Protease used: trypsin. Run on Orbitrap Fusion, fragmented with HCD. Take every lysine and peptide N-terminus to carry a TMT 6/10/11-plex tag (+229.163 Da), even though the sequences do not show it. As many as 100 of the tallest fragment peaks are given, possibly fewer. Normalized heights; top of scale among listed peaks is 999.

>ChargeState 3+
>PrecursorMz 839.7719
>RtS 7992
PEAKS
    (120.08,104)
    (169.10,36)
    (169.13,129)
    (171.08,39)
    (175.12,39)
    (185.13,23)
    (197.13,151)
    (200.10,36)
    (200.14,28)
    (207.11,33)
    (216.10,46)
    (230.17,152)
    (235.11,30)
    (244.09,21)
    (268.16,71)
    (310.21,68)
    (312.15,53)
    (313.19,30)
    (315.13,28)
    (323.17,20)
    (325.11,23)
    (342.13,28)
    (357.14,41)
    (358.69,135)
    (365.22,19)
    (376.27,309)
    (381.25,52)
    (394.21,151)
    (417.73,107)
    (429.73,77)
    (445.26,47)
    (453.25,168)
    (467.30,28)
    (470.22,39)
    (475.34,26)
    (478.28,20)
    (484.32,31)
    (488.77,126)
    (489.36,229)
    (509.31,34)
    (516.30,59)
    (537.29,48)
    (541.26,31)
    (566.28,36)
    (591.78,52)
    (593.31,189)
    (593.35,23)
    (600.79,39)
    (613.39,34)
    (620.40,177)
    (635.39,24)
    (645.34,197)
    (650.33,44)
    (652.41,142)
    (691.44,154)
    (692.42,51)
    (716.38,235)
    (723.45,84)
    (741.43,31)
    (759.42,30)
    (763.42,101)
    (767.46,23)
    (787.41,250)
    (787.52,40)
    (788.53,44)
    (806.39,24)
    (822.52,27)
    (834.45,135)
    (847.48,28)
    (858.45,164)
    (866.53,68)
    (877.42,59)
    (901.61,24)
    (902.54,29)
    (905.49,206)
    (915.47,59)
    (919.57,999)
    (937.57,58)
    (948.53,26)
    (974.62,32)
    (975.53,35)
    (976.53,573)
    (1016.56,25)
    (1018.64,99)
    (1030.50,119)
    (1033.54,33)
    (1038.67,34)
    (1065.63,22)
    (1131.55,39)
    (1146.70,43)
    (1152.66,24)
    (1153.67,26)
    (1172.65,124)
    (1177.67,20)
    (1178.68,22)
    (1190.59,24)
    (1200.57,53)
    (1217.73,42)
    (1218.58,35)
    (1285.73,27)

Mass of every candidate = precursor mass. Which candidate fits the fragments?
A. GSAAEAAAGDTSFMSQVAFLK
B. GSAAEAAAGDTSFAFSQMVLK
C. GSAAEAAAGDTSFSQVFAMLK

Answer: C, GSAAEAAAGDTSFSQVFAMLK. How many b and y ions does each candidate match? 13 for A, 13 for B and 17 for C.

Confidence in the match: 99%
Fragment ions:
376.27	y1+
489.36	y2+
620.40	y3+
691.44	y4+
937.57	y6+
1065.63	y7+
1152.66	y8+
445.26	b3+
516.30	b4+
645.34	b5+
716.38	b6+
787.41	b7+
858.45	b8+
915.47	b9+
1030.50	b10+
1131.55	b11+
1218.58	b12+
1200.57	b12-H2O+
759.42	a7+
1190.59	a12+
200.10	int AAG
244.09	int AGD
315.13	int AAGD
120.08	imm. F
230.17	cleaved tag
1153.67	y8+ isotope